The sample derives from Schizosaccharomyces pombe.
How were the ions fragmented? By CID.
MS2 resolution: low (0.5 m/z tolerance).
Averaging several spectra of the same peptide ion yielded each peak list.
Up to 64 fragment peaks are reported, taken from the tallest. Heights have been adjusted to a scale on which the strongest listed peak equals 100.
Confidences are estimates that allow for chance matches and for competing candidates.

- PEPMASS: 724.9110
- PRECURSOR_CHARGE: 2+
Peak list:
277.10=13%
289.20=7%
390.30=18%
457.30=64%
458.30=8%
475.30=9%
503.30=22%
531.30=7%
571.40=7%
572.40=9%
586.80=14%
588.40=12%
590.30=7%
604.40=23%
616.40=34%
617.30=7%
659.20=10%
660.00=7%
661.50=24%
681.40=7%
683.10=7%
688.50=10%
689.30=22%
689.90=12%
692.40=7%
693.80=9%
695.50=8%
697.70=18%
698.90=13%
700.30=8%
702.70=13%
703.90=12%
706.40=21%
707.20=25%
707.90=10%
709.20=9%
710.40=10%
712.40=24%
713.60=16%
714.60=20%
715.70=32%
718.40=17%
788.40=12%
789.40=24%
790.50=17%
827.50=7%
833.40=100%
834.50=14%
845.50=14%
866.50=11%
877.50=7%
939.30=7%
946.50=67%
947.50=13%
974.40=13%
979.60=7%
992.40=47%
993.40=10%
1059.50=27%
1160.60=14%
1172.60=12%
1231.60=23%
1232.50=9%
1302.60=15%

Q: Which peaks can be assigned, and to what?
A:
289.20 y3
457.30 y5
604.40 y6
661.50 y7
718.40 y8
833.40 y9
946.50 y10
1059.50 y11
1172.60 y12
586.80 y12(2+)
277.10 b2
390.30 b3
503.30 b4
616.40 b5
788.40 b7
845.50 b8
992.40 b9
1160.60 b11
1231.60 b12
1302.60 b13
700.30 y8-H2O
827.50 b8-H2O
475.30 a4
588.40 a5
715.70 p-H2O(2+)
458.30 y5 13C
617.30 b5 13C
834.50 y9 13C
947.50 y10 13C
993.40 b9 13C
1232.50 b12 13C

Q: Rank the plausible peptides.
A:
1) LYLLLDGGFPAAAK	0.99

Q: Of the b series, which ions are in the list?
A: b2, b3, b4, b5, b7, b8, b9, b11, b12 and b13.